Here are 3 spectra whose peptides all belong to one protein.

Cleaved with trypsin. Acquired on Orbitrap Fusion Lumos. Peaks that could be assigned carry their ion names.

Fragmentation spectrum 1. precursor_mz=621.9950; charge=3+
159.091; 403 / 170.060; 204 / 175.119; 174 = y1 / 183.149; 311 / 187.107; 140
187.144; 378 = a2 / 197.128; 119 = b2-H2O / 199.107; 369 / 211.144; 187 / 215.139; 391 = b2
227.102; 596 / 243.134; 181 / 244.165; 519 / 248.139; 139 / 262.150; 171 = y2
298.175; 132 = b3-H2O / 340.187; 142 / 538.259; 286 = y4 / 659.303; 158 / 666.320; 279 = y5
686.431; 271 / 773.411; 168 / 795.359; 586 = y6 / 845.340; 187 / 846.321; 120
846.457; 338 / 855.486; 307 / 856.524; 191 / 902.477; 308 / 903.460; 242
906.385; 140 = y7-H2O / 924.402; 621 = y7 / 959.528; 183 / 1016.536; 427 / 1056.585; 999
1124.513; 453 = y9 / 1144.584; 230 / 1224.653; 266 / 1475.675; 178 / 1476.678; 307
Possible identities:
  TLTLTPLSLEEQFESR: 99%

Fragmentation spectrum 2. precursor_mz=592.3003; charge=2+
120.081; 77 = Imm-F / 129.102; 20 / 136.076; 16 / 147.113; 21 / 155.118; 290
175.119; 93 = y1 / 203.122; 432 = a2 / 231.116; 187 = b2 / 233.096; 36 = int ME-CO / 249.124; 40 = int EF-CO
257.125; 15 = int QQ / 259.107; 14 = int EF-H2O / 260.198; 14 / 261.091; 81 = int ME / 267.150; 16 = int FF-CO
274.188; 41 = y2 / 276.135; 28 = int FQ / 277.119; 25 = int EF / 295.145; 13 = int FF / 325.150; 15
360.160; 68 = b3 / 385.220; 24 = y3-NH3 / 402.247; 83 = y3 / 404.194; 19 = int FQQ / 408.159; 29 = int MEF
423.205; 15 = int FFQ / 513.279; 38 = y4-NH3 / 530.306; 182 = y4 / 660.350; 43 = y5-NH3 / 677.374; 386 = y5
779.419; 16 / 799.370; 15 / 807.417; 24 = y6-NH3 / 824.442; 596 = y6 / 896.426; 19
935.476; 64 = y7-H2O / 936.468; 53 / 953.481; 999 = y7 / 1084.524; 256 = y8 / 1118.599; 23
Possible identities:
  VMEFFQQVR: 99%

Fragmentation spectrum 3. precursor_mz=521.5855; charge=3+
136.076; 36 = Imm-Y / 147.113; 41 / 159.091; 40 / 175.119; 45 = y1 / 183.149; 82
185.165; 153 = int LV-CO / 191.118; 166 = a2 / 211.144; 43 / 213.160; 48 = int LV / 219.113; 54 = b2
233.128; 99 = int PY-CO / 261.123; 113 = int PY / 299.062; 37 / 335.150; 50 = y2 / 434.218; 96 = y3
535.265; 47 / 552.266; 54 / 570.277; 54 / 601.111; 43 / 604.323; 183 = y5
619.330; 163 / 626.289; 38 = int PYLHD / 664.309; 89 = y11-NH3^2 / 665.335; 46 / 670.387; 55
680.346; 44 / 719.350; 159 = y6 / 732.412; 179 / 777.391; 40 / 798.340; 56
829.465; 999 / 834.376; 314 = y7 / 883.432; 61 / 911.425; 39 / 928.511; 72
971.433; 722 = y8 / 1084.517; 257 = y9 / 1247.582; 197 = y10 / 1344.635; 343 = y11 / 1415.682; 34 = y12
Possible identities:
  FAPYLHDDGLVC[Carbamidomethyl]R: 99%

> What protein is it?
Dynein regulatory complex subunit 7 (g.12606, A0A1B6EYQ7, Cuerna arida).

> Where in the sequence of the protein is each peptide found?
FAPYLHDDGLVCR (152-164), VMEFFQQVR (227-235), TLTLTPLSLEEQFESR (241-256).

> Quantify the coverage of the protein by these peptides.
Sequence coverage: 38/575 residues, 7%.